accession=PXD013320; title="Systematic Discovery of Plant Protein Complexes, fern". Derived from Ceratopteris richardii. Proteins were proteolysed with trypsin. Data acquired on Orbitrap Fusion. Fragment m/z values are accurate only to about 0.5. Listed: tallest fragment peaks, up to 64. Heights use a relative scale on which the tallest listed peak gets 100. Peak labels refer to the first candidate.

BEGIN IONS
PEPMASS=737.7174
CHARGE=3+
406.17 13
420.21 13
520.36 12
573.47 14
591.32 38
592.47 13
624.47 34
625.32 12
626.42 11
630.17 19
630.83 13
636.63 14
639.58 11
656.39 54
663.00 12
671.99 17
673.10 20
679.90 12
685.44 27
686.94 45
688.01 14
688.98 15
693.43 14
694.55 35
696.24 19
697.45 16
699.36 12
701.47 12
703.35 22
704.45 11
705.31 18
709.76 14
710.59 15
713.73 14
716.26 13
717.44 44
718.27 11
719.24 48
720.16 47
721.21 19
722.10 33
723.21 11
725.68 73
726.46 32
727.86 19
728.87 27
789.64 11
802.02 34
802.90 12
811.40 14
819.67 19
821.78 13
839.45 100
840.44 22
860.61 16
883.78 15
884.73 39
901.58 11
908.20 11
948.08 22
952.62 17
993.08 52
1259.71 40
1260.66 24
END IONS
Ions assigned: 406.17 y(4), 520.36 y(5) +N, 591.32 y(6) +A, 839.45 y(8) +TF, 952.62 y(9) +I, 821.78 y(15)^2, 993.08 y(18)^2 +PFV, 717.44 b(6), 901.58 b(8) +LA, 1259.71 b(11) +DDQ, 686.94 b(12)^2 +I, 699.36 b(6)-H2O, 802.02 b(14)-H2O^2, 592.47 y(6) M+1, 718.27 b(6) M+1, 840.44 y(8) M+1, 1260.66 b(11) M+1
Suggested sequence: LLPFVM[Oxidation]LADDQITFANSATK
Probability: 90%
Precursor mass error: +0.5 ppm
Cleavages seen: 9 of 19
Measured neutral mass: 2210.130 Da
Order not shown by the fragments: P3-V5, L7-A8, D9-Q11, T13-F14, S17-K20